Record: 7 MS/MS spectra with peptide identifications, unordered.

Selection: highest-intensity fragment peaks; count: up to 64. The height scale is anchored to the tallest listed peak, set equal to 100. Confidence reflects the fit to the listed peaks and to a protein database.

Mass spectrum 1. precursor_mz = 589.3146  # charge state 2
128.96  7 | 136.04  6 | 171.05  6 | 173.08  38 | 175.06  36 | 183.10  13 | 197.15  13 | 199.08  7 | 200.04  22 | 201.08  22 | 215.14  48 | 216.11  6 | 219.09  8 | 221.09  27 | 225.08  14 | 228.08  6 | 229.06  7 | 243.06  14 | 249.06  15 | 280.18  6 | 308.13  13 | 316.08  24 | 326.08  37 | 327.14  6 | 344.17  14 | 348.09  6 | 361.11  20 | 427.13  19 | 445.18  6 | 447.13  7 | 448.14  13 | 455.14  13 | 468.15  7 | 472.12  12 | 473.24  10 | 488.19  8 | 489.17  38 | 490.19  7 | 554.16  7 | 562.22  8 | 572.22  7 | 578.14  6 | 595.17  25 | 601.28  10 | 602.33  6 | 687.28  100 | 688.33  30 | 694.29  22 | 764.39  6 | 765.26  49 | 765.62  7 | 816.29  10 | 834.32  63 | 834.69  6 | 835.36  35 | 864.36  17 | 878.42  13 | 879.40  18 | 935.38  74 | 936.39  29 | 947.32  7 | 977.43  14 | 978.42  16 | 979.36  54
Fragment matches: y1 +R at 175.06 | y3 +GE at 361.11 | y4 +Q at 489.17 | y6 +VV at 687.28 | y7 +F at 834.32 | y8 +T at 935.38 | y8++ at 468.15 | b2 +EL at 243.06 | y4-NH3 at 472.12 | b2-H2O at 225.08 | b3-H2O at 326.08 | b5-H2O at 572.22 | a2 at 215.14 | a3 at 316.08 | a5 at 562.22 | b3 or y6++ at 344.17 | y4 isotope at 490.19 | y6 isotope at 688.33 | y8 isotope at 936.39
Sequence: ELTFVVQGER
Confidence: 99%

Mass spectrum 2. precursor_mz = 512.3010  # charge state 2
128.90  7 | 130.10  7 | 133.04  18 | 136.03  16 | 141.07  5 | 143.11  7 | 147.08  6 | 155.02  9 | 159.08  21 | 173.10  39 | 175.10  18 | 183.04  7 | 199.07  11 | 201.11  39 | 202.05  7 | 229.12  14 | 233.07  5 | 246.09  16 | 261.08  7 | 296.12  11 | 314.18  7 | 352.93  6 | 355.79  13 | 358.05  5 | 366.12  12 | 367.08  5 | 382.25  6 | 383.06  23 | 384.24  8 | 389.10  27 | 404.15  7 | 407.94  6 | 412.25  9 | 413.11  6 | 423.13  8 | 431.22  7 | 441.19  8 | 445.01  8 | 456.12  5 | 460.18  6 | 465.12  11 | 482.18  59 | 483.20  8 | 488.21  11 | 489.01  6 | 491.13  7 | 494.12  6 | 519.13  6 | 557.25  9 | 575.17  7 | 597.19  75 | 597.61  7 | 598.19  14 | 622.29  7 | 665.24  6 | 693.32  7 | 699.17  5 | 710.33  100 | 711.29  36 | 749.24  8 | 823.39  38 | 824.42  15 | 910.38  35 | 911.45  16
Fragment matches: y1 +R at 175.10 | y2 +A at 246.09 | y3 +H at 383.06 | y4 +V at 482.18 | y5 +D at 597.19 | y6 +L at 710.33 | y6++ at 355.79 | y7 +I at 823.39 | y7++ at 412.25 | y8 +S at 910.38 | b2 +LS at 201.11 | b3 +I at 314.18 | y2-NH3 at 229.12 | y3-NH3 at 366.12 | y4-NH3 at 465.12 | y6-NH3 at 693.32 | b2-H2O at 183.04 | b3-H2O at 296.12 | a2 at 173.10 | y3 isotope at 384.24 | y4 isotope at 483.20 | y6 isotope at 711.29 | y7 isotope at 824.42 | y8 isotope at 911.45
Sequence: LSILDVHAR
Confidence: 99%

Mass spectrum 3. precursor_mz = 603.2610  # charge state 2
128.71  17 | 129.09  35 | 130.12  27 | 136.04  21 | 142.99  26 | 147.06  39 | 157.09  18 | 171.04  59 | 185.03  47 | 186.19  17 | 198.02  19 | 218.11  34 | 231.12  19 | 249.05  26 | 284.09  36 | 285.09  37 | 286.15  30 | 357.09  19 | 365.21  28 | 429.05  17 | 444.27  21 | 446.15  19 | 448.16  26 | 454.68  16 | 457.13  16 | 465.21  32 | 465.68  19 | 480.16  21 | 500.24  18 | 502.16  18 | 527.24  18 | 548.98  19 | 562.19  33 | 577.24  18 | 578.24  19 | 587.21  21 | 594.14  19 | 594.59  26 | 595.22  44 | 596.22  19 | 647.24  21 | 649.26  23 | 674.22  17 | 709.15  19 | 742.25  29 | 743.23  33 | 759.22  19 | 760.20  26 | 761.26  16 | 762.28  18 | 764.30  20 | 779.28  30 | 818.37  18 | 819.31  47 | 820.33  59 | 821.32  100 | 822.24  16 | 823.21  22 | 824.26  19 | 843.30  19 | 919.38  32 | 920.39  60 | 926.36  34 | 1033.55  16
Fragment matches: y1 +K at 147.06 | y2 +A at 218.11 | y3 +F at 365.21 | y4 +D at 480.16 | y5 +D at 595.22 | y6 +M[+15.9949] at 742.25 | y7 +T at 843.30 | y1-H2O at 129.09 | y5-H2O at 577.24 | y5-NH3 at 578.24 | b2-H2O at 198.02 | b4-H2O at 446.15 | b6-NH3 at 709.15 | b7-H2O at 823.21 | y5 isotope at 596.22
Sequence: QSFTM[+15.9949]DDFAK
Confidence: 99%

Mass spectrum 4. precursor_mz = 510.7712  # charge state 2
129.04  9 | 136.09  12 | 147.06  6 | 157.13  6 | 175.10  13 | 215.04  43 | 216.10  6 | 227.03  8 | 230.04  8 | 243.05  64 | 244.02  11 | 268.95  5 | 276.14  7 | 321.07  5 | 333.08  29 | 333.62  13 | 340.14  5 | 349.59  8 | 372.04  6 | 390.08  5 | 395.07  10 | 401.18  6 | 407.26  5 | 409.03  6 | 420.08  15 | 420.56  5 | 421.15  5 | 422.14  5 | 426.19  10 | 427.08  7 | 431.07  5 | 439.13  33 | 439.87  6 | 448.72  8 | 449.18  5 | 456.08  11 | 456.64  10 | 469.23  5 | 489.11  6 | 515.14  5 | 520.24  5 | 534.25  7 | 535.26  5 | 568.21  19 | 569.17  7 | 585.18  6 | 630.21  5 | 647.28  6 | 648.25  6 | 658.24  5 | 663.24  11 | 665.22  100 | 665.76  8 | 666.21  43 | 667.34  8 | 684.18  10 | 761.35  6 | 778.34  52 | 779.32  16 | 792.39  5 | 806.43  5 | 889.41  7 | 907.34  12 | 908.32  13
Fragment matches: y1 +R at 175.10 | y2 +T at 276.14 | y3 +Y at 439.13 | y4 +E at 568.21 | y5 +P at 665.22 | y5++ at 333.08 | y6 +L at 778.34 | y7 +E at 907.34 | b2 +LE at 243.05 | y1-H2O at 157.13 | y5-H2O at 647.28 | y6-NH3 at 761.35 | y7-H2O at 889.41 | a2 at 215.04 | immonium Y at 136.09 | y4 isotope at 569.17 | y6 isotope at 779.32
Sequence: LELPEYTR
Confidence: 99%

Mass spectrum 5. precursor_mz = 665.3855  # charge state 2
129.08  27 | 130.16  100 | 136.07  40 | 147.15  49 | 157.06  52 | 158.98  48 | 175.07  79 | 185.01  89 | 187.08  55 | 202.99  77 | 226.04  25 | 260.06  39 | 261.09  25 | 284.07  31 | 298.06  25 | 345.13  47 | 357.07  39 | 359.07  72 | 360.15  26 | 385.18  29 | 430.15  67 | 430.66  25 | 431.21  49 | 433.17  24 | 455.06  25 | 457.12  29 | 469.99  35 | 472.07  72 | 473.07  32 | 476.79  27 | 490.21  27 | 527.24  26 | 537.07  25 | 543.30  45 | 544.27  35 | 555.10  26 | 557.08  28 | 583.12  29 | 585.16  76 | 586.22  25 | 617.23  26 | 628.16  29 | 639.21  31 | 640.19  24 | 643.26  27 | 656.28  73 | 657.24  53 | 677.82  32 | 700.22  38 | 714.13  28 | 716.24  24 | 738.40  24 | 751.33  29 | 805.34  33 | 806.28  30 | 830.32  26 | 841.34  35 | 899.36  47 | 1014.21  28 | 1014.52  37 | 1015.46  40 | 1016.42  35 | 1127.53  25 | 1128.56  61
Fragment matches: y1 +K at 147.15 | y2 +L at 260.06 | y3 +V at 359.07 | y4 +A at 430.15 | y5 +I at 543.30 | y8 +DQL at 899.36 | y9 +D at 1014.52 | y10 +L at 1127.53 | b2 +TT at 202.99 | y1-H2O at 129.08 | b2-H2O at 185.01 | b3-H2O at 298.06 | a2 at 175.07 | y3 isotope at 360.15
Sequence: TTLDDQLIAVLK
Confidence: 99%

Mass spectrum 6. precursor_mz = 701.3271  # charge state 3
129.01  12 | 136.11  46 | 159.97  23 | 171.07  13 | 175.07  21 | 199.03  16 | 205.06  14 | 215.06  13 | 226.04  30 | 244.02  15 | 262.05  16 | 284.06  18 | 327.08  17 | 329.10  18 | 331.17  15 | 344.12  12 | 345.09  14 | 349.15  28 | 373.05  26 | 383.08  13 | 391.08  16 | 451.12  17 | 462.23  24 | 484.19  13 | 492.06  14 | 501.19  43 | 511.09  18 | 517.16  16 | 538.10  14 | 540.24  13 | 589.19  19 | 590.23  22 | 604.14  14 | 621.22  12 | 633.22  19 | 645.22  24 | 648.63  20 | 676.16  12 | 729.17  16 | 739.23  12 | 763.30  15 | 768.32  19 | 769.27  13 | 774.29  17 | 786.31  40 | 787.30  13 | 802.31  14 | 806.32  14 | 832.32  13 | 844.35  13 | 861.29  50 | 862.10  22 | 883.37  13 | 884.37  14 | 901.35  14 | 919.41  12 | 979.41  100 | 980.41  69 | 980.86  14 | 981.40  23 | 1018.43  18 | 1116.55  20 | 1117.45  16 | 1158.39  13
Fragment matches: y3 +TTK at 349.15 | y4 +L at 462.23 | y10++ at 589.19 | b2 +EN at 244.02 | b3 +M[+15.9949] at 391.08 | b4 +F at 538.10 | b6 +PQ at 763.30 | y1-H2O at 129.01 | y3-H2O at 331.17 | b2-H2O at 226.04 | b3-H2O at 373.05 | immonium Y at 136.11
Sequence: ENM[+15.9949]FPQYEDEDLILTTK
Confidence: 98%

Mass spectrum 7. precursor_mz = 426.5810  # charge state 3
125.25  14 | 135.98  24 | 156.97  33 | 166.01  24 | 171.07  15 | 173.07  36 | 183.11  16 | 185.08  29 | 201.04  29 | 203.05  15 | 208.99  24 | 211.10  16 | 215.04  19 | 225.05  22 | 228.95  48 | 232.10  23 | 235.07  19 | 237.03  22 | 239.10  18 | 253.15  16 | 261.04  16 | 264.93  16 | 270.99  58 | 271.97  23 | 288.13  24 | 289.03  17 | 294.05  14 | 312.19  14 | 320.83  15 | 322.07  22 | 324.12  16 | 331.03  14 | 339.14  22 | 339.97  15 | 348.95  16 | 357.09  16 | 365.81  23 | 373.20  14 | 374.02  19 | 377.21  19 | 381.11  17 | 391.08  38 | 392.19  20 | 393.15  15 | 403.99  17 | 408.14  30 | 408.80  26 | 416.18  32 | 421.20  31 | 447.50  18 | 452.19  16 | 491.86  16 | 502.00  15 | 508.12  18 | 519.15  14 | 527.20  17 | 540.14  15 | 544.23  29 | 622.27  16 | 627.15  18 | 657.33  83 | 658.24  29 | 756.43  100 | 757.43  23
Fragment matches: y2 +GR at 232.10 | y4 +AL at 416.18 | y5 +Q at 544.23 | y6 +L at 657.33 | y7 +V at 756.43 | y8++ +H at 447.50 | b2 +IS at 201.04 | y1-H2O at 156.97 | y2-NH3 at 215.04 | y5-NH3 at 527.20 | a2 at 173.07 | y6 isotope at 658.24 | y7 isotope at 757.43
Sequence: ISPSHVLQALGR
Confidence: 90%

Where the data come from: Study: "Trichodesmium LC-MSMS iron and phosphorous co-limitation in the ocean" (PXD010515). In terms of species, the sample is from Trichodesmium erythraeum IMS101. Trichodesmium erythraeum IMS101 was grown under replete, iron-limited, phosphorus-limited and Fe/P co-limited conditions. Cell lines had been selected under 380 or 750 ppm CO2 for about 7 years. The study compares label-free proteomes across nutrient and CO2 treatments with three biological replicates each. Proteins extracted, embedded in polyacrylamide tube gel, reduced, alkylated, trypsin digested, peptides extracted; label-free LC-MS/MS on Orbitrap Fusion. Sample details: strain: IMS101. The proteins underwent trypsin digestion. Acquisition was done on Orbitrap Fusion. Fragments were measured at unit resolution, so match them within 0.5 m/z.